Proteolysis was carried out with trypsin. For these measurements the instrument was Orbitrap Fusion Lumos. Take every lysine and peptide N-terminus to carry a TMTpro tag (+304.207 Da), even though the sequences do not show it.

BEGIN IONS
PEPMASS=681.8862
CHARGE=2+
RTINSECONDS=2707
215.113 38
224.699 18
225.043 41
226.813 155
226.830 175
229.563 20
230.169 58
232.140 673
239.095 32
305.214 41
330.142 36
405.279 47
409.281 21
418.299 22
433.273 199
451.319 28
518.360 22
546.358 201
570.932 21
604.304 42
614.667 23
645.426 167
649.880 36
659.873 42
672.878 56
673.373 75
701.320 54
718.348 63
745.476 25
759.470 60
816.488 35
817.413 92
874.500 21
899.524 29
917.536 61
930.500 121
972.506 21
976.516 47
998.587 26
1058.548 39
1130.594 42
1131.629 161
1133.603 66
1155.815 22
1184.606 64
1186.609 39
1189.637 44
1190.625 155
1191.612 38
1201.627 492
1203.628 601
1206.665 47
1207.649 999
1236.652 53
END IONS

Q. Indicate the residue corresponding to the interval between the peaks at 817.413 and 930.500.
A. A difference of 113.087 is observed; it matches leucine or isoleucine (L/I), residue mass 113.084.

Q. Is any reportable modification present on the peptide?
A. Modifications to report: none.

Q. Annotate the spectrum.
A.
232.14 y2
604.30 y6
718.35 y7
817.41 y8
930.50 y9
433.27 b1
546.36 b2
645.43 b3
759.47 b4
816.49 b5
917.54 b6
1131.63 b8
215.11 y2-NH3
330.14 y3-NH3
701.32 y7-NH3
899.52 b6-H2O
998.59 b7-H2O
405.28 a1
518.36 a2
672.88 prec-H2O(2+)
673.37 prec-NH3(2+)
305.21 intact tag

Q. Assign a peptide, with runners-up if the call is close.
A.
1. QLVNGTVDGR (confident)

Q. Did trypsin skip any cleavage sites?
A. No missed cleavages.

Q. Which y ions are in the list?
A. y2, y6, y7, y8 and y9.

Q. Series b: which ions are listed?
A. b1, b2, b3, b4, b5, b6 and b8.